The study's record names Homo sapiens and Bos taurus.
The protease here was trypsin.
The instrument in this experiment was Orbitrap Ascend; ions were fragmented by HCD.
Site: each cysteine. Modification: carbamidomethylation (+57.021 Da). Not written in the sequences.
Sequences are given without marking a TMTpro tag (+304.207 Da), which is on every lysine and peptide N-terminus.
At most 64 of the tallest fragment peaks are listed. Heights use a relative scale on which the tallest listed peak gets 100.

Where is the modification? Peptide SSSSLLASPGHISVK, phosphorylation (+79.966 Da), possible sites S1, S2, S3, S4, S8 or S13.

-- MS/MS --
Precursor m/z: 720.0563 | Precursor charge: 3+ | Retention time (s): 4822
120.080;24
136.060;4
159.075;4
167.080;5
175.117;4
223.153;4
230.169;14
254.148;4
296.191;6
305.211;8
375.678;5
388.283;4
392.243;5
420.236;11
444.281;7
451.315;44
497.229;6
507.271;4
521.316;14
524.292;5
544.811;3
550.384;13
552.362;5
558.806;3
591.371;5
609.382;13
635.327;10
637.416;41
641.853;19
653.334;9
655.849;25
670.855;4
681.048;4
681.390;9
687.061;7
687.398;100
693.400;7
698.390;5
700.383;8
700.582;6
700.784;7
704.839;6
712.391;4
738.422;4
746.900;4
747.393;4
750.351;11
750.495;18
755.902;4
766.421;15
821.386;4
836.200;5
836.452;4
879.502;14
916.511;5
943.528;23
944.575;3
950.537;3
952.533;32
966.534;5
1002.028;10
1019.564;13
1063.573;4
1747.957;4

S8, not S4, is consistent with b4 at 653.334, b5 at 766.421 and b6 at 879.502. Agreement with b4 at 653.334, b5 at 766.421 and b6 at 879.502 is found for S8 but not for S3. S8, not S13, is consistent with y7^2 at 521.316, y3 at 637.416 and y4 at 750.495. The modification is placed on S8, which gives SSSSLLAS(ph)PGHISVK.

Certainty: secure, 99%
Fragment assignments: 305.211 cleaved tag; 392.243 b1; 444.281 y5^2; 451.315 y1; 521.316 y7^2; 550.384 y2; 635.327 b4-H2O; 637.416 y3; 653.334 b4; 655.849 b11-H3PO4^2; 687.398 parent-H3PO4^3; 704.839 b11^2; 712.391 b12-H3PO4^2; 738.422 a5; 750.495 y4; 755.902 b13-H3PO4^2; 766.421 b5; 879.502 b6; 944.575 y6; 950.537 b7; 1019.564 b8-H3PO4